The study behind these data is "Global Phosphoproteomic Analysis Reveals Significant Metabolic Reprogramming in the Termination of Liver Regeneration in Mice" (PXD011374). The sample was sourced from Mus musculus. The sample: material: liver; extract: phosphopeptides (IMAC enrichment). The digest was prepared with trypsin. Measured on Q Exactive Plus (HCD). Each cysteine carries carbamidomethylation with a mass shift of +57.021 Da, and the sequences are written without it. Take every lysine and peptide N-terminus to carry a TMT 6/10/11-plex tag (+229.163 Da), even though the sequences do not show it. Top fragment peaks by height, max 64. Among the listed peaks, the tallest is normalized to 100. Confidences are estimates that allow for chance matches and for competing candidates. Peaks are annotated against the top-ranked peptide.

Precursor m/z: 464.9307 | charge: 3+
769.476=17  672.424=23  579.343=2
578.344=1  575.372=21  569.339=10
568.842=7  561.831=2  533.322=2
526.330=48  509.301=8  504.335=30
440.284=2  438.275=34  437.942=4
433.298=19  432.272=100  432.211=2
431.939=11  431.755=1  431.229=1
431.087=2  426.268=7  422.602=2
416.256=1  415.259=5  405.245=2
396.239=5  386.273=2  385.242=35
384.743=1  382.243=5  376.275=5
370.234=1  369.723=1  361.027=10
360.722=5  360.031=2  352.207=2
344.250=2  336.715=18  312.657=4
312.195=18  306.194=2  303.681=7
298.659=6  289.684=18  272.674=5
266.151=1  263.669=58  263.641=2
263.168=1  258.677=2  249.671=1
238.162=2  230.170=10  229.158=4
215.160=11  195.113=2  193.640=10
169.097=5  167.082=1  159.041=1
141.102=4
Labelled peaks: 376.275 [y(1) +K] | 433.298 [y(2) +G] | 504.335 [y(3) +A] | 575.372 [y(4) +A] | 672.424 [y(5) +P] | 336.715 [y(5)++] | 769.476 [y(6) +P] | 385.242 [y(6)++] | 386.273 [b(1) +R] | 193.640 [b(1)++] | 229.158 [b(2)++ +A] | 312.657 [b(3)++ +S(ph)] | 440.284 [b(2)-NH3] | 526.330 [b(3)-H3PO4] | 263.669 [b(3)-H3PO4++] | 312.195 [b(4)-H3PO4++] | 360.722 [b(5)-H3PO4++] | 396.239 [b(6)-H3PO4++] | 431.755 [b(7)-H3PO4++] | 432.272 [p-H3PO4+++] | 141.102 [internal PA-CO] | 169.097 [internal PA] | 195.113 [internal PP] | 266.151 [internal PPA] | 230.170 [cleaved tag]
Best candidate: RAS(ph)PPAAGK, confident
Modifications: phosphorylation on S3
Formula: C52[13C]8H104N15[15N]2O18P
Precursor mass error: +0.8 ppm
Explained intensity: 71%
Protein: La-related protein 4B (Larp4b, Q6A0A2)
Organism: Mus musculus